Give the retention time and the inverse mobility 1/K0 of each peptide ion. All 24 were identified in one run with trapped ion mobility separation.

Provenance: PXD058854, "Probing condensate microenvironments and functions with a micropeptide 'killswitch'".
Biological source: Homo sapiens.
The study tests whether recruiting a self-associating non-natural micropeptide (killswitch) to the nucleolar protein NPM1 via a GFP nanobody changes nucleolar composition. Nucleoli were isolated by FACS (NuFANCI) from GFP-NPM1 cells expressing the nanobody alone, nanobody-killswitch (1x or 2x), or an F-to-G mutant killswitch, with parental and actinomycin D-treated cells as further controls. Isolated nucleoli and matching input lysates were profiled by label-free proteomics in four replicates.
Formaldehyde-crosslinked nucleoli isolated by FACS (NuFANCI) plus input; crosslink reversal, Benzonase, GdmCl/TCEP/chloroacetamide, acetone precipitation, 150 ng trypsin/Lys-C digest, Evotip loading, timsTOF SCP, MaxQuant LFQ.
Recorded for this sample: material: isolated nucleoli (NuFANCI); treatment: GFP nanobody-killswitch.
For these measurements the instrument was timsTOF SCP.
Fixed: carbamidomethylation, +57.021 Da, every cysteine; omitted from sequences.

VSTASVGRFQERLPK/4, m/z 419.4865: 25.1 min, 1/K0 0.743
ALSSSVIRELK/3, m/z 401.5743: 28.7 min, 1/K0 0.755
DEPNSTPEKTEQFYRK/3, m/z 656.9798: 17.0 min, 1/K0 0.881
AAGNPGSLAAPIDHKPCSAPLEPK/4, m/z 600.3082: 28.0 min, 1/K0 0.899
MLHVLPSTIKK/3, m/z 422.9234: 25.3 min, 1/K0 0.733
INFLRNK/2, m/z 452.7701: 20.9 min, 1/K0 0.793
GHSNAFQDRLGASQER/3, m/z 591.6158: 16.8 min, 1/K0 0.823
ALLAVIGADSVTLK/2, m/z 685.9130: 47.8 min, 1/K0 1.047
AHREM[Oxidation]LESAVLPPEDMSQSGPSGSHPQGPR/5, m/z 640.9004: 27.0 min, 1/K0 0.902
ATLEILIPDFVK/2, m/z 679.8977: 58.0 min, 1/K0 0.973
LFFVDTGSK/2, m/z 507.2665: 37.5 min, 1/K0 0.838
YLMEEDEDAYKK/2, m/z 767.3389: 21.1 min, 1/K0 1.026
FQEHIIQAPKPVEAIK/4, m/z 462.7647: 30.8 min, 1/K0 0.838
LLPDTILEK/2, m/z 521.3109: 37.3 min, 1/K0 0.845
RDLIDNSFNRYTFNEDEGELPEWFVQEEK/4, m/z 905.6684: 51.0 min, 1/K0 0.900
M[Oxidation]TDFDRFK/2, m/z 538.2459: 19.9 min, 1/K0 0.859
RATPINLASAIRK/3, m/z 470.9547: 26.7 min, 1/K0 0.801
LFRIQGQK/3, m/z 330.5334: 19.1 min, 1/K0 0.679
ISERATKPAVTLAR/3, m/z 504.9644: 17.8 min, 1/K0 0.825
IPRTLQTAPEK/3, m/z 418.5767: 16.8 min, 1/K0 0.770
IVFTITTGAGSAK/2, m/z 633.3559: 35.3 min, 1/K0 0.972
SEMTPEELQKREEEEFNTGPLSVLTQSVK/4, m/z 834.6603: 50.5 min, 1/K0 1.047
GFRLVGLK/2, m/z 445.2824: 31.1 min, 1/K0 0.798
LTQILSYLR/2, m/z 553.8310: 43.4 min, 1/K0 0.880